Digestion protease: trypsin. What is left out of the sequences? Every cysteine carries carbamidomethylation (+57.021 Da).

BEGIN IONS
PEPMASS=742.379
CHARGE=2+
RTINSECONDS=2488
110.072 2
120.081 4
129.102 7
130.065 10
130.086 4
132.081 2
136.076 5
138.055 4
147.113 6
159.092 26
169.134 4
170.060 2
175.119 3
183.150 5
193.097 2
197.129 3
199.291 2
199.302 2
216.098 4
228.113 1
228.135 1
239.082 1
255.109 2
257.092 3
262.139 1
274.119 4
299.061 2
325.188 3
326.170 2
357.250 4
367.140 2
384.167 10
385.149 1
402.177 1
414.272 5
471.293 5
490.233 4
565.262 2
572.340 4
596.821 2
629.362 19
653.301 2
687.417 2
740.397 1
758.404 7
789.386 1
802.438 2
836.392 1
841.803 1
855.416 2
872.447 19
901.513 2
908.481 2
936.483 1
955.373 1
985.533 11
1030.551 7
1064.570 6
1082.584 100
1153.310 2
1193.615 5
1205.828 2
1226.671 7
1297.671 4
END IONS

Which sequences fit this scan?
WSQPLNEGTGGPIK, probability 0.99

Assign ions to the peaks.
| m/z | ion |
|---|---|
| 129.102 | y(1)-H2O |
| 130.086 | y(1)-NH3 |
| 147.113 | y(1) |
| 159.092 | imm(W) |
| 216.098 | internal-SQ |
| 228.135 | internal-LN |
| 274.119 | b(2) |
| 325.188 | internal-PLN |
| 357.250 | y(3) |
| 384.167 | b(3)-H2O |
| 385.149 | b(3)-NH3 |
| 402.177 | b(3) |
| 414.272 | y(4) |
| 471.293 | y(5) |
| 572.340 | y(6) |
| 596.821 | y(12)-H2O^2 |
| 629.362 | y(7) |
| 740.397 | y(8)-H2O |
| 758.404 | y(8) |
| 872.447 | y(9) |
| 985.533 | y(10) |
| 1064.570 | y(11)-H2O |
| 1082.584 | y(11) |
| 1193.615 | y(12)-NH3 |
| 1297.671 | y(13) |

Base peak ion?
m/z 1082.584 is labelled y(11), which refers to the last 11 residues (PLNEGTGGPIK), charge 1+.

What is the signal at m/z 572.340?
You are looking at y(6) at m/z 572.340, which corresponds to the last 6 residues (TGGPIK), charge 1+.

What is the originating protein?
Titin (A0A5K4F423), residues 2490 to 2503.